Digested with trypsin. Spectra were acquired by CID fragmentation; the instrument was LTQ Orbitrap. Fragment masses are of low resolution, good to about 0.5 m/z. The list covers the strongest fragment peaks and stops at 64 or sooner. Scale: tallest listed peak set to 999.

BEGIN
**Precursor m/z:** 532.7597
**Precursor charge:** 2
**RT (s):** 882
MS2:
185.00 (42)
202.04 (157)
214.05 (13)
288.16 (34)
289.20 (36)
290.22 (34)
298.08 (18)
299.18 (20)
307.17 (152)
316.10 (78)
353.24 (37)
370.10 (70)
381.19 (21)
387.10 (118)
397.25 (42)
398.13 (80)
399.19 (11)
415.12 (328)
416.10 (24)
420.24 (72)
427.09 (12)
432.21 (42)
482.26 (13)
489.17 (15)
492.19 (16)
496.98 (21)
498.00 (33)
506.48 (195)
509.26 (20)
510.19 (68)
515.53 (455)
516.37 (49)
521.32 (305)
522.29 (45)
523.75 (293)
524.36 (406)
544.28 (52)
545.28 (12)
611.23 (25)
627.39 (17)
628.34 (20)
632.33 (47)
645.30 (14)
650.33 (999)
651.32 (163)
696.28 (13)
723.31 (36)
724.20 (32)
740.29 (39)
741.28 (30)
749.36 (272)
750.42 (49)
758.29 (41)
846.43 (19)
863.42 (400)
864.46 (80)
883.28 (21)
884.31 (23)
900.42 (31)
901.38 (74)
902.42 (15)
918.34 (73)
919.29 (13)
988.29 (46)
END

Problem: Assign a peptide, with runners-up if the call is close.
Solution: SNNVETLC(+57.02)K, 99%

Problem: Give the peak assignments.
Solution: b2-NH3+ (185.00), b2+ (202.04), a3+ (288.16), y2-H2O+ (289.20), b3-H2O+ (298.08), b3-NH3+ (299.18), y2+ (307.17), b3+ (316.10), a4+ (387.10), b4-H2O+ (397.25), b4-NH3+ (398.13), b4-NH3+ iso1 (399.19), b4+ (415.12), b4+ iso1 (416.10), y3+ (420.24), y7++ (432.21), y4+ (521.32), y4+ iso1 (522.29), precursor-H2O++ (523.75), b5+ (544.28), b5+ iso1 (545.28), y5-H2O+ (632.33), b6+ (645.30), y5+ (650.33), y5+ iso1 (651.32), b7-H2O+ (740.29), y6+ (749.36), y6+ iso1 (750.42), b7+ (758.29), y7+ (863.42), y7+ iso1 (864.46), b8-H2O+ (900.42), b8-NH3+ (901.38), b8-NH3+ iso1 (902.42), b8+ (918.34), b8+ iso1 (919.29)

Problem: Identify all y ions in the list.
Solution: y2, y3, y4, y5, y6 and y7.